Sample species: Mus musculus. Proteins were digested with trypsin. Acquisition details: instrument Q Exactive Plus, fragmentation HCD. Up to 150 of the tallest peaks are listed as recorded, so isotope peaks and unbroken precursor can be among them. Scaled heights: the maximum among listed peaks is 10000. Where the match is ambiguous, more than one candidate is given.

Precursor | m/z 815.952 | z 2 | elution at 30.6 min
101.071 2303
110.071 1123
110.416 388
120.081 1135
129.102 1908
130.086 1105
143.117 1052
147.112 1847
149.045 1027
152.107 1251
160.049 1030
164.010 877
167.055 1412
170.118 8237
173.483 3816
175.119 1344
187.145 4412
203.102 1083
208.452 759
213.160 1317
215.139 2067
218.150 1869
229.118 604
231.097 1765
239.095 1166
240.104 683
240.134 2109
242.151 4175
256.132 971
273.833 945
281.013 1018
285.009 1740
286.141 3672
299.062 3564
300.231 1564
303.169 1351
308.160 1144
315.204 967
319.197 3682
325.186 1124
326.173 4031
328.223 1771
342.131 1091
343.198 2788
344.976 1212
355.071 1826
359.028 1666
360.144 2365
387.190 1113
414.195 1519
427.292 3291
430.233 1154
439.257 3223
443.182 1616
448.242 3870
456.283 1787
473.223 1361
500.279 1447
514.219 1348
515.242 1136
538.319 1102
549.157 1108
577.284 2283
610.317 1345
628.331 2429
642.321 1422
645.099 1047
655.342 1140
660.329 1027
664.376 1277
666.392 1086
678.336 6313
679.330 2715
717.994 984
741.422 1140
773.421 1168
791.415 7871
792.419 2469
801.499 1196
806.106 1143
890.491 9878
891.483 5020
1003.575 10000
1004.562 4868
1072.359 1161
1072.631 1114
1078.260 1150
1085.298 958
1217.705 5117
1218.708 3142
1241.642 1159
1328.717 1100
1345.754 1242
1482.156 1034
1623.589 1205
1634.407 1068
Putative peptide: GDIQK(hib)LVITEETAK, probability 0.90
Modifications: hydroxyisobutyrylation on K5
Chemical formula: C71H123N17O26
Calculated mass: 1629.8825 Da
Intensity explained: 45%
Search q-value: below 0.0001
Neutral mass: 1629.889 Da
Residues whose order the peaks leave open: G1-I3
Peak assignments:
147.11 y1
218.15 y2
319.20 y3
448.24 y4
577.28 y5
678.34 y6
791.42 y7
890.49 y8
1003.58 y9
1217.71 y10
1345.75 y11
286.14 b3
414.20 b4
628.33 b5
741.42 b6
129.10 y1-18
130.09 y1-17
430.23 y4-18
660.33 y6-18
773.42 y7-18
1328.72 y11-17
664.38 y11-18(2+)
610.32 b5-18
342.13 int TEE-18
360.14 int TEE
427.29 int K(hib)LV
456.28 int IQK(hib)
473.22 int ITEE
101.07 Imm-Q
792.42 y7+i
1218.71 y10+i